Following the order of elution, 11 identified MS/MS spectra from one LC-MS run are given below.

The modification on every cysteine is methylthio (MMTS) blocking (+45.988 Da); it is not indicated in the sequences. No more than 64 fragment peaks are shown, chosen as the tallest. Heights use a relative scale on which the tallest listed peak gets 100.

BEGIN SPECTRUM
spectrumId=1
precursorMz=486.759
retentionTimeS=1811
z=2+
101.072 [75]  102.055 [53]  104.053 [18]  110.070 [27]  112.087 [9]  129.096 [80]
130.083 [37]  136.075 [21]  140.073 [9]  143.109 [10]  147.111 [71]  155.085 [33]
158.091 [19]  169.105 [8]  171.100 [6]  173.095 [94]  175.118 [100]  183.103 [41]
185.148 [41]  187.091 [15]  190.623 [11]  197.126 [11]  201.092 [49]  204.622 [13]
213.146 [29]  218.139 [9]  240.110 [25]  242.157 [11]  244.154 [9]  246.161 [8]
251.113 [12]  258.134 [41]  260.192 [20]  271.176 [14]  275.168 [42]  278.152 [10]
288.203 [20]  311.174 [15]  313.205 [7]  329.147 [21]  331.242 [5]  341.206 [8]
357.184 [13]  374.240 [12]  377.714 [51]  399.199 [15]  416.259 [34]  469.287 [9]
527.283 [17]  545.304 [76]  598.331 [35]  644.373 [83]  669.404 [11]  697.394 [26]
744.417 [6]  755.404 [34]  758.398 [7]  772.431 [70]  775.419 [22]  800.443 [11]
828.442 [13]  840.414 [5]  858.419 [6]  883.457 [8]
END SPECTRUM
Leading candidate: AEQVEQIR 99%
Modifications: none | Protein match: inositol-3-phosphate synthase (ISYNA1, A0A8V1A7J6)
Annotated peaks: {"y1": 175.118, "y2": 288.203, "y3": 416.259, "y4": 545.304, "y5": 644.373, "y6": 772.431, "b3": 329.147, "y1-NH3": 158.091, "y2-NH3": 271.176, "y6-NH3": 755.404, "y6-H2O++": 377.714, "y7-H2O": 883.457, "imm. Q": 101.072, "imm. E": 102.055, "imm. R-NH3": 112.087}

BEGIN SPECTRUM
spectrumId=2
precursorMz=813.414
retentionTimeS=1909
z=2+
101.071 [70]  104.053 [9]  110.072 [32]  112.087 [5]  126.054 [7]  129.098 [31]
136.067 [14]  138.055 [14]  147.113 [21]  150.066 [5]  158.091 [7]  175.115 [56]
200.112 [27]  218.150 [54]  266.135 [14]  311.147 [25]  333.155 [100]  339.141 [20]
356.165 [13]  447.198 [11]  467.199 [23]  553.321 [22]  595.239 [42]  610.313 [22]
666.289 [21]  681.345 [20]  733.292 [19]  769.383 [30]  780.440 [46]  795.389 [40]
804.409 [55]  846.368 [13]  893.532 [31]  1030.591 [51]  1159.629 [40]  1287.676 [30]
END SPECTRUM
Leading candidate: GSGHQEHINIHQLR 90%
Modifications: none
Annotated peaks: {"y4": 553.321, "y6": 780.440, "y7": 893.532, "y8": 1030.591, "y9": 1159.629, "y10": 1287.676, "b4": 339.141, "b5": 467.199, "b7": 733.292, "y1-NH3": 158.091, "a4": 311.147, "precursor-H2O++": 804.409, "imm. Q": 101.071, "imm. H": 110.072, "imm. R-NH3": 112.087}

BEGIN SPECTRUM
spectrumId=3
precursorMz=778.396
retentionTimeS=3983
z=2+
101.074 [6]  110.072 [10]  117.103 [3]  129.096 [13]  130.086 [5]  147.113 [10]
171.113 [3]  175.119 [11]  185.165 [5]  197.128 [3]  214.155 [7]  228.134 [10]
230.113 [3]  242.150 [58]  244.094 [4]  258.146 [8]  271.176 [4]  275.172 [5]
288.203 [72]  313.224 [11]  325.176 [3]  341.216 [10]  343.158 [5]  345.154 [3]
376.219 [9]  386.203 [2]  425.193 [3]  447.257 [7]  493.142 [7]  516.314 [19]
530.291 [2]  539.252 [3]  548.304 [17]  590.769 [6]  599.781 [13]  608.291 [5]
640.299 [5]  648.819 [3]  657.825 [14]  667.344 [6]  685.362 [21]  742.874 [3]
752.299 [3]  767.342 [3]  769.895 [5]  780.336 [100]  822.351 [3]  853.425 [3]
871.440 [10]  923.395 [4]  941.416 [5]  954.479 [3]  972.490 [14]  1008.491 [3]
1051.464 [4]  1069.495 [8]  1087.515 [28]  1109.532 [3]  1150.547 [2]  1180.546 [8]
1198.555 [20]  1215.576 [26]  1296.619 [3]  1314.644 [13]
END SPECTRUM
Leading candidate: AGIVQDTWHTATQK 99%
Modifications: none
Annotated peaks: {"y1": 147.113, "y2": 275.172, "y3": 376.219, "y4": 447.257, "y5": 548.304, "y8": 972.490, "y9": 1087.515, "y10": 1215.576, "y10++": 608.291, "y11": 1314.644, "y11++": 657.825, "y13++": 742.874, "b3": 242.150, "b4": 341.216, "b9": 1008.491, "b10": 1109.532, "y1-NH3": 130.086, "y2-NH3": 258.146, "y5-H2O": 530.291, "y8-H2O": 954.479, "y10-NH3": 1198.555, "y10-NH3++": 599.781, "y11-H2O++": 648.819, "b7-H2O": 667.344, "b8-H2O": 853.425, "a3": 214.155, "a4": 313.224, "internal GI": 171.113, "internal VQ": 228.134, "internal TQ": 230.113, "internal QD": 244.094, "internal TWH": 425.193, "imm. H": 110.072}

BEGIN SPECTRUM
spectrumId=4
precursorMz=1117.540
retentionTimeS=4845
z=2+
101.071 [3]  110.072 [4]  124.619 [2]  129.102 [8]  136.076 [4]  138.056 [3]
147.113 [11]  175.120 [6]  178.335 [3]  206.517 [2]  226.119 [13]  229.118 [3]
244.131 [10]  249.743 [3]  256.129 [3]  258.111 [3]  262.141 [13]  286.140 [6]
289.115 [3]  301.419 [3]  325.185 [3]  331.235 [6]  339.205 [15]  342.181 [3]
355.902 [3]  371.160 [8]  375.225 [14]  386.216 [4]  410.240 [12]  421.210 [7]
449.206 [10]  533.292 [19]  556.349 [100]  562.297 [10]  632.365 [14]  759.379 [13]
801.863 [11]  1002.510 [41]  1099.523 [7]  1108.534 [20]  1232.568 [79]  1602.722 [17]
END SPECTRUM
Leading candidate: GGSSVQSRPNFDPSADVSALDK 90%
Modifications: none
Annotated peaks: {"y1": 147.113, "y2": 262.141, "y3": 375.225, "y5": 533.292, "y6": 632.365, "y10": 1002.510, "b4": 289.115, "b8": 759.379, "b12": 1232.568, "b16": 1602.722, "b16++": 801.863, "y1-H2O": 129.102, "y2-H2O": 244.131, "b11-H2O": 1099.523, "precursor-H2O++": 1108.534, "internal LD": 229.118, "internal PSA": 256.129, "internal ADV": 286.140, "internal DPSA": 371.160, "imm. Q": 101.071}

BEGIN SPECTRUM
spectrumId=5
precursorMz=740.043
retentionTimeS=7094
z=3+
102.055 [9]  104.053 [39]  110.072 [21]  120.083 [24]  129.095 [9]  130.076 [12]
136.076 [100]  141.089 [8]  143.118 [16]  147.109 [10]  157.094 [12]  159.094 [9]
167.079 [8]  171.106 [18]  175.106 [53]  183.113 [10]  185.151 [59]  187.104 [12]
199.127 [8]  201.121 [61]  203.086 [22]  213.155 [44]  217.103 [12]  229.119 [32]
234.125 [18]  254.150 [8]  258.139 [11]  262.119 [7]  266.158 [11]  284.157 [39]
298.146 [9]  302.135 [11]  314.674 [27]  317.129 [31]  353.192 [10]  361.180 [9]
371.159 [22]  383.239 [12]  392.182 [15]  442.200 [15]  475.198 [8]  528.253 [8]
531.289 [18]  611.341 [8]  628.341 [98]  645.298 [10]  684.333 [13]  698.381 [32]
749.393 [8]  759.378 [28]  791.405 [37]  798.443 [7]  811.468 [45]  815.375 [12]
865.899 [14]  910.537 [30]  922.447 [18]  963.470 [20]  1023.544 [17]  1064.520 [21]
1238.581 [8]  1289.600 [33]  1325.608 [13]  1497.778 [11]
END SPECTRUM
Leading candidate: MANFSGISSGNELVLSEVVHK 90%
Modifications: none
Annotated peaks: {"y3": 383.239, "y5": 611.341, "y6": 698.381, "y7": 811.468, "y8": 910.537, "y14": 1497.778, "y14++": 749.393, "b2": 203.086, "b3": 317.129, "y2-H2O": 266.158, "imm. E": 102.055, "imm. M": 104.053, "imm. H": 110.072, "imm. F": 120.083}

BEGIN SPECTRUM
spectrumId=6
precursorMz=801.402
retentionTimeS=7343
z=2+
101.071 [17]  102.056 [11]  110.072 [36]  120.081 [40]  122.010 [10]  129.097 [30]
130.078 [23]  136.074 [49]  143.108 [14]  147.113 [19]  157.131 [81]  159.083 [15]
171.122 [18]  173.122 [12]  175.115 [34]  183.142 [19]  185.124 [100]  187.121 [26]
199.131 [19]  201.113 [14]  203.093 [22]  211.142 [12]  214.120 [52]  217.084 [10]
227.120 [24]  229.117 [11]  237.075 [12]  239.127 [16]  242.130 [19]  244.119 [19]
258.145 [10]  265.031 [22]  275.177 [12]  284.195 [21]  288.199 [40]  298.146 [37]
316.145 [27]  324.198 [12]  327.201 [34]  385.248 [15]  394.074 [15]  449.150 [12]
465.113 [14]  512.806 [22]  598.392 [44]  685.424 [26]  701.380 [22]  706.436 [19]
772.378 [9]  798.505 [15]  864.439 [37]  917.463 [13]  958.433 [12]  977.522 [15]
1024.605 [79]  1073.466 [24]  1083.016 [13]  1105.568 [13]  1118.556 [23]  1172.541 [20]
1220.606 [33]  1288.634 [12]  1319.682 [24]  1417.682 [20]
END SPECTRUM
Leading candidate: AICDEPELSPLLQK 99%
Modifications: only the fixed ones | Protein match: Sec1 family domain containing 2 (SCFD2, A0A1D5NZ00)
Annotated peaks: {"y1": 147.113, "y5": 598.392, "y6": 685.424, "y7": 798.505, "y9": 1024.605, "y9++": 512.806, "y12": 1417.682, "b4": 449.150, "y2-NH3": 258.145, "a2": 157.131, "internal CDE": 394.074, "imm. Q": 101.071, "imm. E": 102.056}
Likely interfering peptide: LAVVDQLYGMQPIR, charge 2, m/z 801.94; its peaks: b3 284.195, y6 701.380, y7 864.439, y8 977.522, y10 1220.606, y11 1319.682

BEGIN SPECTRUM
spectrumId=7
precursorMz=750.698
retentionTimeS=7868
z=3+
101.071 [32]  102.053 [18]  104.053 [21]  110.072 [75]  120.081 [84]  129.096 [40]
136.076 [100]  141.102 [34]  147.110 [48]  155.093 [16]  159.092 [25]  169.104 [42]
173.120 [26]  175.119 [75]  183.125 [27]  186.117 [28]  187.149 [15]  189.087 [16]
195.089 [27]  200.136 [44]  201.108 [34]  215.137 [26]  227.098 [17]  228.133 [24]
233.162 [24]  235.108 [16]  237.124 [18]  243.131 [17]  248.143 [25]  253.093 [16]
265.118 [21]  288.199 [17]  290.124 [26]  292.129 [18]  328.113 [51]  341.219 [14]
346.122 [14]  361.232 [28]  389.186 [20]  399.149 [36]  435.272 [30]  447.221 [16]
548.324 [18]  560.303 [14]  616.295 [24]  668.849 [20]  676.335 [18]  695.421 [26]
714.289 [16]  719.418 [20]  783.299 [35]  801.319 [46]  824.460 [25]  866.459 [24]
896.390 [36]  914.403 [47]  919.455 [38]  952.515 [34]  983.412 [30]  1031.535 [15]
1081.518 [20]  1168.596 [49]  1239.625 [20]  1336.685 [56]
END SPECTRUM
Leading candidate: HDQFADSLPASEQEFIFIR 99%
Modifications: none | Protein match: 5'-3' exoribonuclease 2 (XRN2, Q5ZIP4)
Annotated peaks: {"y1": 175.119, "y2": 288.199, "y3": 435.272, "y5": 695.421, "y6": 824.460, "y7": 952.515, "y9": 1168.596, "y10": 1239.625, "y11": 1336.685, "y11++": 668.849, "b2": 253.093, "b6": 714.289, "b7": 801.319, "b8": 914.403, "b7-H2O": 783.299, "b8-H2O": 896.390, "imm. Q": 101.071, "imm. E": 102.053, "imm. H": 110.072, "imm. F": 120.081}

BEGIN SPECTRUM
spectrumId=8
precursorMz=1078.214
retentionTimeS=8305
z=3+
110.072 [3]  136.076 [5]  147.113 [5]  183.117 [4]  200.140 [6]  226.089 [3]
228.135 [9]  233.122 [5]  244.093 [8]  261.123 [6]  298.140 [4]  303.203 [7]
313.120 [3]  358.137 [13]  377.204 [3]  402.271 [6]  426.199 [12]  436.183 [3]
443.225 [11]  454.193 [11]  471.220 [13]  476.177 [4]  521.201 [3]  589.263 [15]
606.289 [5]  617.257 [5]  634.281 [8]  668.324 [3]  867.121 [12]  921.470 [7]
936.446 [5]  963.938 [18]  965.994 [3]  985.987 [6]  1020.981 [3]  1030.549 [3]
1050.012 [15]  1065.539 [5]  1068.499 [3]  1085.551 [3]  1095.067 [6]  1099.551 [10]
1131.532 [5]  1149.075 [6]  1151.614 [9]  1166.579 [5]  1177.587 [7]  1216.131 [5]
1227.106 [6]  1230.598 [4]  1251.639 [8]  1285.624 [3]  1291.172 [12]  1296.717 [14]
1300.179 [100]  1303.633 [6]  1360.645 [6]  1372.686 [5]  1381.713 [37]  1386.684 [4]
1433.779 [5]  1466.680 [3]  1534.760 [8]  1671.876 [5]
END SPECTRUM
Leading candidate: GGENIYPAEIEQFLHTHPNVEEVQVVGVK 99%
Modifications: none | Protein match: Medium-chain acyl-CoA ligase ACSF2, mitochondrial (ACSF2, A0A8V1AJQ5)
Annotated peaks: {"y1": 147.113, "y3": 303.203, "y4": 402.271, "y12": 1296.717, "y13": 1433.779, "y15": 1671.876, "y18++": 1030.549, "y19++": 1095.067, "y20++": 1151.614, "y21++": 1216.131, "y23++": 1300.179, "y24++": 1381.713, "b3": 244.093, "b4": 358.137, "b5": 471.220, "b6": 634.281, "y23-H2O++": 1291.172, "b5-NH3": 454.193, "b6-NH3": 617.257, "b28-H2O++": 1534.760, "a5": 443.225, "a6": 606.289, "internal NI-CO": 200.140, "internal NI": 228.135, "internal YP": 261.123, "internal PAE": 298.140, "internal PAEIEQ": 668.324, "imm. H": 110.072, "imm. Y": 136.076}

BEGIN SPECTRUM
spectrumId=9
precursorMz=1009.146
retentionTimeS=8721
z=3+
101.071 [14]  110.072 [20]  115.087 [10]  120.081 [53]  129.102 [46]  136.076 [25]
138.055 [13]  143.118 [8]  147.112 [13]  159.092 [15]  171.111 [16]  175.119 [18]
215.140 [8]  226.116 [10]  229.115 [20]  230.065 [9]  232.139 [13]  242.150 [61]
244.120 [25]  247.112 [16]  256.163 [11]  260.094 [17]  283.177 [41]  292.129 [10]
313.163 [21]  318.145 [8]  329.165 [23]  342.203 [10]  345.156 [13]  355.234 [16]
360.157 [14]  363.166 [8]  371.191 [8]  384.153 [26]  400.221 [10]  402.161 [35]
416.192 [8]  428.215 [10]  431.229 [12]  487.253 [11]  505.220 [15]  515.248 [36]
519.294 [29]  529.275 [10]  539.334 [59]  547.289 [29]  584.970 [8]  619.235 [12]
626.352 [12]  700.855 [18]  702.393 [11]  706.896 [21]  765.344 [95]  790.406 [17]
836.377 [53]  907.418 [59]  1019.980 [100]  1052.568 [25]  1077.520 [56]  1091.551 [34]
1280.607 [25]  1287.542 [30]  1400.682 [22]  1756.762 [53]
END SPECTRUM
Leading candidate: SGDAAIVEMIPGKPMCVESFSQYPPLGR 90%
Modifications: only the fixed ones | Protein match: Elongation factor 1-alpha (EEF1A2, F1N9H4)
Annotated peaks: {"y1": 175.119, "y2": 232.139, "y5": 539.334, "y6": 702.393, "y11": 1280.607, "y15": 1756.762, "y18++": 1019.980, "b5": 402.161, "b6": 515.248, "b5-H2O": 384.153, "a6": 487.253, "internal PGK": 283.177, "internal IVE": 342.203, "internal FSQ-H2O": 345.156, "internal AAIV": 355.234, "internal VEM": 360.157, "internal FSQ": 363.166, "internal DAAI": 371.191, "imm. Q": 101.071, "imm. F": 120.081, "imm. Y": 136.076}

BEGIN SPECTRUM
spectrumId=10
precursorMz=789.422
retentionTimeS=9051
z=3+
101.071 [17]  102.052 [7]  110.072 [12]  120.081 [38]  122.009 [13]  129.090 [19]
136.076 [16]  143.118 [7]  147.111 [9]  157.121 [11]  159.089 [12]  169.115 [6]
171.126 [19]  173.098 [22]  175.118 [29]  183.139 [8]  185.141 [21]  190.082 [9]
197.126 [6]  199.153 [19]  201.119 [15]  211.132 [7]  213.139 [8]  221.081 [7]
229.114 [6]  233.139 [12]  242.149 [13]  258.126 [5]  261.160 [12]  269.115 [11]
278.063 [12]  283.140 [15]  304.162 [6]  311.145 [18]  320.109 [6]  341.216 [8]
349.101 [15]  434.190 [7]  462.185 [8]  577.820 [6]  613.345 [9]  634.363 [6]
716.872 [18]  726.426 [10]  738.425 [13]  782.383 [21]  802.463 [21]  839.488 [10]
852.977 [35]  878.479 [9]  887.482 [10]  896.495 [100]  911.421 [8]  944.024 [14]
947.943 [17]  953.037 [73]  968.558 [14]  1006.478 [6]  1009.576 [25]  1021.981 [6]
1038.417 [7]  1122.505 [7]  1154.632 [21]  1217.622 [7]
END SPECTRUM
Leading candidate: GACALLSTQLNALLGERPVTHR 90%
Modifications: only the fixed ones | Protein match: Macrophage-capping protein (CAPG, A0A8V0ZG34)
Annotated peaks: {"y1": 175.118, "y13++": 738.425, "y14++": 802.463, "y15++": 852.977, "y16++": 896.495, "y17++": 953.037, "y18++": 1009.576, "b3": 278.063, "b4": 349.101, "b5": 462.185, "y16-H2O++": 887.482, "y17-H2O++": 944.024, "a2": 101.071, "a5": 434.190, "imm. H": 110.072}

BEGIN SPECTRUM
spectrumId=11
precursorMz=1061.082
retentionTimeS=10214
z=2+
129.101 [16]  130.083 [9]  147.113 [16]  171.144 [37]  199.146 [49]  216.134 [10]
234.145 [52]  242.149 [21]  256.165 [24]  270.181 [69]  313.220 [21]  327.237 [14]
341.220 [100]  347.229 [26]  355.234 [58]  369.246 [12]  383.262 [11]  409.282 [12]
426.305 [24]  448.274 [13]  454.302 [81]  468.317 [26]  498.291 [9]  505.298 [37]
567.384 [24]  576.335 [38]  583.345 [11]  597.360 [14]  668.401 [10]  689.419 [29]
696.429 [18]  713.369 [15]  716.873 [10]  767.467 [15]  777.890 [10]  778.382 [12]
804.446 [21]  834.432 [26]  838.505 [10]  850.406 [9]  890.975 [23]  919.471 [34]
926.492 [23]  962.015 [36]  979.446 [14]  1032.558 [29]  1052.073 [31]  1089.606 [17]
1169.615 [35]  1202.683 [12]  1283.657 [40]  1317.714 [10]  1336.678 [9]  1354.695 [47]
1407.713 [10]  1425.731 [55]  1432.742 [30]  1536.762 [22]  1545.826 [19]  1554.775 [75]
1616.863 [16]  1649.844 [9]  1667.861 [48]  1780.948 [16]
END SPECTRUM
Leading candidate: VVAALIEAANHIDDIAGTLSK 99%
Modifications: none
Annotated peaks: {"y1": 147.113, "y2": 234.145, "y3": 347.229, "y4": 448.274, "y5": 505.298, "y6": 576.335, "y7": 689.419, "y8": 804.446, "y9": 919.471, "y10": 1032.558, "y11": 1169.615, "y12": 1283.657, "y13": 1354.695, "y14": 1425.731, "y14++": 713.369, "y15": 1554.775, "y15++": 777.890, "y16": 1667.861, "y16++": 834.432, "y17": 1780.948, "y17++": 890.975, "y18++": 926.492, "y19++": 962.015, "b2": 199.146, "b3": 270.181, "b4": 341.220, "b5": 454.302, "b6": 567.384, "b7": 696.429, "b8": 767.467, "b9": 838.505, "b11": 1089.606, "b12": 1202.683, "b13": 1317.714, "b14": 1432.742, "b14++": 716.873, "b15": 1545.826, "b16": 1616.863, "y1-H2O": 129.101, "y2-H2O": 216.134, "y13-H2O": 1336.678, "y14-H2O": 1407.713, "y15-H2O": 1536.762, "y16-H2O": 1649.844, "a5": 426.305, "precursor-H2O++": 1052.073, "internal VAA": 242.149, "internal AAL": 256.165, "internal VAAL": 355.234}

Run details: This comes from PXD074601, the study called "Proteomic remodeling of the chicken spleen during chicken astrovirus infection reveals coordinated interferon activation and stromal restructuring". Biological source: Gallus gallus. Sample conditions: strain: specific-pathogen-free White Leghorn; material: spleen; time: 4 days post-infection. Protein cleavage by trypsin. Spectra were acquired on Q Exactive.